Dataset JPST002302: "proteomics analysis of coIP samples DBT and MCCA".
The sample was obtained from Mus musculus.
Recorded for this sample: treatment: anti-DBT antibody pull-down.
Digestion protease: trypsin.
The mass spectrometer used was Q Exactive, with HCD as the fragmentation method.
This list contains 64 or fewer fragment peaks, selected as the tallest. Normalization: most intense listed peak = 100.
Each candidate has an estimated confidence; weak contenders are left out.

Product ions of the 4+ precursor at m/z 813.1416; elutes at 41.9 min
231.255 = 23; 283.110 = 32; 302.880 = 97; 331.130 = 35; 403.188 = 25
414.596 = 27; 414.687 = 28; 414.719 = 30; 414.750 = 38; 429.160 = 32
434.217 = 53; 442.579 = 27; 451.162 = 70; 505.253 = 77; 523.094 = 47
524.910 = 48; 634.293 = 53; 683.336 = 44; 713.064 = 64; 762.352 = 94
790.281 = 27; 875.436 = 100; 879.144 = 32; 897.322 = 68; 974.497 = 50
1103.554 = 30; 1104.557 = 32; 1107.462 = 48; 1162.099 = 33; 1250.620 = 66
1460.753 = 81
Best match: M(ox)YPTDDSAPLPAGTLDQPLFEVIQEAMQR
Confidence: 0.90
Molecular formula: C142H221N35O48S2
Theoretical neutral mass: 3248.5370 Da
Precursor mass error: +0.1 ppm
Matched intensity: 54%
Organism: Mus musculus
Measured neutral mass: 3248.537 Da
Peak identities: y_3 (434.217); y_4 (505.253); y_5 (634.293); y_6 (762.352); y_7 (875.436); y_8 (974.497); y_9 (1103.554); y_10 (1250.620); y_12 (1460.753); b_8 (897.322); b_10 (1107.462); a_2 (283.110); int(PTDD) (429.160); y_9 M+1 (1104.557)